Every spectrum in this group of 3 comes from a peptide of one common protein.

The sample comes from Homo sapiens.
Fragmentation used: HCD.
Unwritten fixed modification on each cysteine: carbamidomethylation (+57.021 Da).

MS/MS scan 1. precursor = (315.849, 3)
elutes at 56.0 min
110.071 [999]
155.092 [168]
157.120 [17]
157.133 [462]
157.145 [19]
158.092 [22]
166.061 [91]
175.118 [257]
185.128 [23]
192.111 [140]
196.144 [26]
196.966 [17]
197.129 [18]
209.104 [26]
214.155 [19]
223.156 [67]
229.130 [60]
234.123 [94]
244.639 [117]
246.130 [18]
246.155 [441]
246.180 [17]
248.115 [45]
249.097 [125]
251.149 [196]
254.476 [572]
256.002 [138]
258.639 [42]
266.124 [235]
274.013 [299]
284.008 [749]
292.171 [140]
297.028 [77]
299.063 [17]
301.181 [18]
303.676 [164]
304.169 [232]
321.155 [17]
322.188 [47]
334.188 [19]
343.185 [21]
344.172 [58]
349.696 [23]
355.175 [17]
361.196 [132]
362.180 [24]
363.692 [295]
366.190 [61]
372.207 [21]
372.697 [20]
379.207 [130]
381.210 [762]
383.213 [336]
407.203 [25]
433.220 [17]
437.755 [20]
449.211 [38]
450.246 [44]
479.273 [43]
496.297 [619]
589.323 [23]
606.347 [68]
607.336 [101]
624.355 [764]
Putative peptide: ALHQLHAR, secure
Annotated peaks:
175.118 y1
246.155 y2
383.213 y3
192.111 y3(2+)
496.297 y4
624.355 y5
381.210 y6(2+)
254.476 y6(3+)
437.755 y7(2+)
292.171 y7(3+)
185.128 b2
322.188 b3
450.246 b4
158.092 y1-NH3
229.130 y2-NH3
366.190 y3-NH3
479.273 y4-NH3
304.169 y5-NH3(2+)
372.697 y6-NH3(2+)
433.220 b4-NH3
157.133 a2
209.104 internal HA
223.156 internal LH-CO
251.149 internal LH
266.124 internal HQ
379.207 internal LHQ
110.071 imm H

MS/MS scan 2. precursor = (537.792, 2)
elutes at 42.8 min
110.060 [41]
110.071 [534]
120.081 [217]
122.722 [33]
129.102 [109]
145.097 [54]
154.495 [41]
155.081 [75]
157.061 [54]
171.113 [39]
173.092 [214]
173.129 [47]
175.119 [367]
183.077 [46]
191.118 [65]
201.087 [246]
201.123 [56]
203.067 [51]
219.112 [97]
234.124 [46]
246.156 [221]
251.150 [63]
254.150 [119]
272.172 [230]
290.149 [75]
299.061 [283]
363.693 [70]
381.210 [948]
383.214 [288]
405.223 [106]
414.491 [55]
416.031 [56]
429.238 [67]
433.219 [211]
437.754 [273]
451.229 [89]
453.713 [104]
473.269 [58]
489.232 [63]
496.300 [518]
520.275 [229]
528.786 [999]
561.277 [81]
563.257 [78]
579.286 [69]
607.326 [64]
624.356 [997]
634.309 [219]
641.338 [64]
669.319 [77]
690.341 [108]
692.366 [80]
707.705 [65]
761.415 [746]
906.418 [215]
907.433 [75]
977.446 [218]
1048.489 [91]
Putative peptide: EALHQLHAR, secure
Annotated peaks:
175.119 y1
246.156 y2
383.214 y3
496.300 y4
624.356 y5
761.415 y6
381.210 y6(2+)
437.754 y7(2+)
473.269 y8(2+)
201.087 b2
451.229 b4
579.286 b5
290.149 b5(2+)
692.366 b6
607.326 y5-NH3
429.238 y7-NH3(2+)
183.077 b2-H2O
433.219 b4-H2O
561.277 b5-H2O
173.092 a2
528.786 precursor-H2O(2+)
251.150 internal LH
110.071 imm H

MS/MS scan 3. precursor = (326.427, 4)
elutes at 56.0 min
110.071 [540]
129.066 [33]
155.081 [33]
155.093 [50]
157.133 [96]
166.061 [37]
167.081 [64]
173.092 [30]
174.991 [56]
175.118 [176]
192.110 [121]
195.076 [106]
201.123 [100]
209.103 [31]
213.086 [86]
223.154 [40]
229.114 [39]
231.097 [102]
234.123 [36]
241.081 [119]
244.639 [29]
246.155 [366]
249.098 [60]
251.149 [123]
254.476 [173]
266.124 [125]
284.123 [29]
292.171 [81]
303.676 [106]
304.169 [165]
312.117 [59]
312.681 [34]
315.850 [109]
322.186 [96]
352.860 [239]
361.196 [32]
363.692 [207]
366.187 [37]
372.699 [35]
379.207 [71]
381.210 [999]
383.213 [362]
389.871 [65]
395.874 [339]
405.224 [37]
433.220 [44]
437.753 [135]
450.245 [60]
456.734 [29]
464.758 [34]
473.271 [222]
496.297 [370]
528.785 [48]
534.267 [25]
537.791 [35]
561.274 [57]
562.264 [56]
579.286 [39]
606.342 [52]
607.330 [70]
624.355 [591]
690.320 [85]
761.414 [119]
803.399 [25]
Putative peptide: VEEALHQLHAR, secure
Annotated peaks:
175.118 y1
246.155 y2
383.213 y3
192.110 y3(2+)
496.297 y4
624.355 y5
312.681 y5(2+)
761.414 y6
381.210 y6(2+)
254.476 y6(3+)
437.753 y7(2+)
292.171 y7(3+)
473.271 y8(2+)
315.850 y8(3+)
537.791 y9(2+)
366.187 y3-NH3
607.330 y5-NH3
304.169 y5-NH3(2+)
372.699 y6-NH3(2+)
464.758 y8-NH3(2+)
528.785 y9-H2O(2+)
201.123 a2
209.103 internal HA
223.154 internal LH-CO
251.149 internal LH
266.124 internal HQ
322.186 internal ALH
379.207 internal LHQ
450.245 internal ALHQ
110.071 imm H

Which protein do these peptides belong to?
26S proteasome non-ATPase regulatory subunit 9 (PSMD9, O00233).

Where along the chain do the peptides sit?
VEEALHQLHAR (93-103), EALHQLHAR (95-103), ALHQLHAR (96-103).

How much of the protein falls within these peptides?
Of 223 residues, they cover 11 (5%).